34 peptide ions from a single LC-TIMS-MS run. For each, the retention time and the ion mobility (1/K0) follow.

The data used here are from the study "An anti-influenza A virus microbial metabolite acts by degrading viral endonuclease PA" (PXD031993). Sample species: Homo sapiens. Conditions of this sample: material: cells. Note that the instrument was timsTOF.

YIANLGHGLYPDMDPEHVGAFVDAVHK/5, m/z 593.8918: 64.2 min, 1/K0 0.907
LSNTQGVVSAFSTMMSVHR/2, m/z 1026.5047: 66.2 min, 1/K0 1.319
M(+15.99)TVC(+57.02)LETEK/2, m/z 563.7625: 15.9 min, 1/K0 0.880
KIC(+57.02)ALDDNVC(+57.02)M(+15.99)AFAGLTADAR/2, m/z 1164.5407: 62.2 min, 1/K0 1.266
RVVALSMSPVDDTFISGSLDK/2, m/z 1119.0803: 64.9 min, 1/K0 1.274
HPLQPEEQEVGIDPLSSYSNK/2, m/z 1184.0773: 45.8 min, 1/K0 1.264
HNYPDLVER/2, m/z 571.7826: 19.5 min, 1/K0 0.900
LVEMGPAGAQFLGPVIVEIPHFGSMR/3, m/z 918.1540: 85.5 min, 1/K0 1.176
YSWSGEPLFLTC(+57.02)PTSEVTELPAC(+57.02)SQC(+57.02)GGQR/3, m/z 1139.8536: 77.5 min, 1/K0 1.109
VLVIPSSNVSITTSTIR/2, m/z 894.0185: 59.7 min, 1/K0 1.135
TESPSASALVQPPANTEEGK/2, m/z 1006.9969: 31.9 min, 1/K0 1.177
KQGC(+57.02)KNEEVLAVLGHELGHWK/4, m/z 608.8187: 51.4 min, 1/K0 0.863
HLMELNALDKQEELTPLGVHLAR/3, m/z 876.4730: 57.3 min, 1/K0 1.102
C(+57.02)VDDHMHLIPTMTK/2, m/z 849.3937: 37.2 min, 1/K0 1.114
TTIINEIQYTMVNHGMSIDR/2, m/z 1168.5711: 73.0 min, 1/K0 1.340
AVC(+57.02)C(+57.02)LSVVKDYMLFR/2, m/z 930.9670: 67.0 min, 1/K0 1.204
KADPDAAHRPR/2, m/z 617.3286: 3.3 min, 1/K0 0.900
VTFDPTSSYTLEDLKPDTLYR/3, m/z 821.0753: 66.6 min, 1/K0 0.999
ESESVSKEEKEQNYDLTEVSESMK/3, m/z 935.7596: 32.7 min, 1/K0 1.042
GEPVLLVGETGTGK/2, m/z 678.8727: 41.5 min, 1/K0 0.968
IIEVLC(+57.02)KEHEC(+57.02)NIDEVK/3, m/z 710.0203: 32.3 min, 1/K0 0.945
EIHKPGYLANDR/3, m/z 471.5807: 10.3 min, 1/K0 0.800
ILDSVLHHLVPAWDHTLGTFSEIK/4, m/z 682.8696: 79.8 min, 1/K0 0.966
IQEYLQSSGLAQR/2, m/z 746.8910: 32.5 min, 1/K0 1.029
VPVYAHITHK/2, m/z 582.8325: 11.7 min, 1/K0 0.932
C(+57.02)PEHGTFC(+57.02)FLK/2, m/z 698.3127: 36.5 min, 1/K0 0.987
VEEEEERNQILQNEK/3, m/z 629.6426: 15.9 min, 1/K0 0.860
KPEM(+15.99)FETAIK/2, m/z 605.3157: 17.5 min, 1/K0 0.955
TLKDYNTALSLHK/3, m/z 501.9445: 24.2 min, 1/K0 0.836
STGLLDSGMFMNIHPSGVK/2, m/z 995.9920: 64.4 min, 1/K0 1.262
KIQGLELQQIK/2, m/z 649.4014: 33.4 min, 1/K0 0.983
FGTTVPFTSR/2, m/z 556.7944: 39.6 min, 1/K0 0.885
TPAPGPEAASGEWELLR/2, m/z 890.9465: 58.4 min, 1/K0 1.145
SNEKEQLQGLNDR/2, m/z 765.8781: 12.4 min, 1/K0 1.034